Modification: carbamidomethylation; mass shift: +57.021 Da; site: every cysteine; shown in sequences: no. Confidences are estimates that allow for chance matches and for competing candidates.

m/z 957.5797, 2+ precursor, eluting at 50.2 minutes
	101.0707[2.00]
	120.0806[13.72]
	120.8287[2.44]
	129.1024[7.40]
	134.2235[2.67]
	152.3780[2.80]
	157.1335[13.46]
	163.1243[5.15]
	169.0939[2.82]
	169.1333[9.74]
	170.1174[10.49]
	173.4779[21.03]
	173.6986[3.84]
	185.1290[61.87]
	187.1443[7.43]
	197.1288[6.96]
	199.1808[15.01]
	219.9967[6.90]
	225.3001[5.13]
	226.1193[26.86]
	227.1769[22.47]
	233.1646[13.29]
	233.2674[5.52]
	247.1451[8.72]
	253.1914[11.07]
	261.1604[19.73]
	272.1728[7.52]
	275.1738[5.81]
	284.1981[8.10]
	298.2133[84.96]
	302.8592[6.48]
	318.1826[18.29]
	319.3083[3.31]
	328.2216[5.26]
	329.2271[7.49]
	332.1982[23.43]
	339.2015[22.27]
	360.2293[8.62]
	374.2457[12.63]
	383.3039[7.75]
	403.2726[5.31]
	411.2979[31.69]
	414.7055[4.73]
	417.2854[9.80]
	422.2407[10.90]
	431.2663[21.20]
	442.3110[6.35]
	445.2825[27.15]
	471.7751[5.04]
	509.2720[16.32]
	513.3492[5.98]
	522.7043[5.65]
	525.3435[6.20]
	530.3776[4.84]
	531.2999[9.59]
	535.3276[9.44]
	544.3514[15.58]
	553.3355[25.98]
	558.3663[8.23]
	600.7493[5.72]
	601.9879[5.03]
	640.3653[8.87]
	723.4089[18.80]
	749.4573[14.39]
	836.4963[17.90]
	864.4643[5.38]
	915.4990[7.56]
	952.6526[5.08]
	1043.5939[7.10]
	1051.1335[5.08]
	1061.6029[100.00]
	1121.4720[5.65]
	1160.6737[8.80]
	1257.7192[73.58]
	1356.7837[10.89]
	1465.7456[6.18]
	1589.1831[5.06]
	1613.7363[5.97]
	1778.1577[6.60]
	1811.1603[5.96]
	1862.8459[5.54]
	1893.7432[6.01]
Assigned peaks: 275.1738 y2 +QK, 422.2407 y3 +F, 509.2720 y4 +S, 723.4089 y5 +K(+86.04), 836.4963 y6 +L, 1061.6029 y8 +PQ, 531.2999 y8 2+, 1160.6737 y9 +V, 1257.7192 y10 +P, 1356.7837 y11 +V, 185.1290 b2 +AI, 298.2133 b3 +I, 411.2979 b4 +I, 558.3663 b5 +F, 129.1024 y1-H2O, 1043.5939 y8-H2O, 157.1335 a2, 383.3039 a4, 169.1333 int. VP-CO, 197.1288 int. VP, 199.1808 int. II-CO, 226.1193 int. PQ, 227.1769 int. II, 233.1646 int. IF-CO, 247.1451 int. FV, 261.1604 int. IF, 328.2216 int. LK(+86.04), 339.2015 int. PQL, 360.2293 int. IFV, 374.2457 int. IIF, 535.3276 int. PVPQL, 553.3355 int. PQLK(+86.04), 640.3653 int. PQLK(+86.04)S, 749.4573 int. PVPQLK(+86.04), 101.0707 immonium Q, 120.0806 immonium F
Best match: AIIIFVPVPQLK(+86.04)SFQK
Reliability: fairly confident, 90%
Modifications: hydroxyisobutyrylation on K12
Formula: C94H152N20O22
Calculated mass: 1913.1390 Da
Mass error: +3.0 ppm
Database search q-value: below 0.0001
Protein match: Small ribosomal subunit protein eS7 (Rps7, P62082)
Protein positions: 59-74
Species: Mus musculus
Precursor neutral mass: 1913.145 Da
Residues the ladder does not order: A1-I2, P9-Q10, Q15-K16

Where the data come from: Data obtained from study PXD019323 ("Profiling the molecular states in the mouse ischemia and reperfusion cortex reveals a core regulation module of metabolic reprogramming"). Species of origin: Mus musculus. Peptides were produced with trypsin as the protease. The instrument was Q Exactive Plus, and the fragmentation method was HCD.